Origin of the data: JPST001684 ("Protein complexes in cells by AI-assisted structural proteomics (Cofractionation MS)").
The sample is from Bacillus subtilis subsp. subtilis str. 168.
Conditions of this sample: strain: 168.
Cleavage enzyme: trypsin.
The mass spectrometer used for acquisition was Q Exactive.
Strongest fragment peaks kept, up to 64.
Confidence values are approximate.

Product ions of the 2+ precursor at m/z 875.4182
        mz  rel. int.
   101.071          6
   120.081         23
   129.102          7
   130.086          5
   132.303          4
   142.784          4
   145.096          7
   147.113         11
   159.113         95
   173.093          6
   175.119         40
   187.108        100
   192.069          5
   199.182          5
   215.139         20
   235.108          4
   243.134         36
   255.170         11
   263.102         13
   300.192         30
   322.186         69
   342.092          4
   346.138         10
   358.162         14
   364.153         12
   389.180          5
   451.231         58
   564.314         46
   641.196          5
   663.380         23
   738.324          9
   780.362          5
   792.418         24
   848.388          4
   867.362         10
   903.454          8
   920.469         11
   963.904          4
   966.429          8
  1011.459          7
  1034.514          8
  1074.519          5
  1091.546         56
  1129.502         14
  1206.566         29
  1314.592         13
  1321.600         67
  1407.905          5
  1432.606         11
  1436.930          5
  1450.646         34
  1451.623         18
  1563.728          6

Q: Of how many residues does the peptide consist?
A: Number of residues: 15.

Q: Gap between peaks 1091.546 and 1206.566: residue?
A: Gap 115.020: aspartate (D), residue mass 115.027.

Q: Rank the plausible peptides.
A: SVIEDDGNQEVIEFR (confident, 99%)

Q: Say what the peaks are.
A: 101.071 imm Q | 120.081 imm F | 159.113 a2 | 175.119 y1 | 187.108 b2 | 215.139 int(IE-CO) | 243.134 int(IE) | 300.192 b3 | 322.186 y2 | 358.162 int(IED) | 451.231 y3 | 564.314 y4 | 663.380 y5 | 792.418 y6 | 903.454 y7-NH3 | 920.469 y7 | 1034.514 y8 | 1074.519 y9-NH3 | 1091.546 y9 | 1206.566 y10 | 1321.600 y11 | 1450.646 y12 | 1563.728 y13

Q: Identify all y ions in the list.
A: y1, y2, y3, y4, y5, y6, y7, y8, y9, y10, y11, y12 and y13.

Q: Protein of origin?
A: Uncharacterized beta-barrel protein YwiB (ywiB, O07624), residues 13 to 27.

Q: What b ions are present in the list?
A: b2 and b3.

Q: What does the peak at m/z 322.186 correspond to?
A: For m/z 322.186, the assignment is y2: the last 2 residues (FR), charge 1+.